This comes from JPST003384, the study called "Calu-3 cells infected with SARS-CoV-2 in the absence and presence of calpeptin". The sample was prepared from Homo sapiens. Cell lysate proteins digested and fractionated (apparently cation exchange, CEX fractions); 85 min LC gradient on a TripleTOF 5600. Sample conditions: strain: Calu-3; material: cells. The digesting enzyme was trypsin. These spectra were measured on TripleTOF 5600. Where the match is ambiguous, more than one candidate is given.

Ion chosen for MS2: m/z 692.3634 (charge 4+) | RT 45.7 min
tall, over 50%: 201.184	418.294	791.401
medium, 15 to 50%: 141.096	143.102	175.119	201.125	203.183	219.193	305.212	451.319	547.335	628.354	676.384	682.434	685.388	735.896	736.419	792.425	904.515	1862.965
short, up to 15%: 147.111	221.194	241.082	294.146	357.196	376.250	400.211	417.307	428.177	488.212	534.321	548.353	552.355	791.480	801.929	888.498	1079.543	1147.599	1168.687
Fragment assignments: y(1) (175.119), y(6) (682.434), y(10)^2+ (534.321), y(11) (1168.687), y(12)^2+ (628.354), y(13)^2+ (685.388), y(14)^2+ (735.896), y(18) (1862.965), b(1) (418.294), b(2) (547.335), b(3) (676.384), b(4) (791.401), y(15)-18^2+ (792.425), b(8)-18 (1147.599), internal-IS (201.125), cleaved tag (305.212)
ID: [iTRAQ8plex]-LEEDISSSMTNSTAASRPPVTLR
Probability correct: 99%
Chemical formula: C108[13C]7H196N33[15N]O42S | Theoretical neutral mass: 2765.4172 Da | Intensity explained: 53% | Cleavages seen: 12 of 22 | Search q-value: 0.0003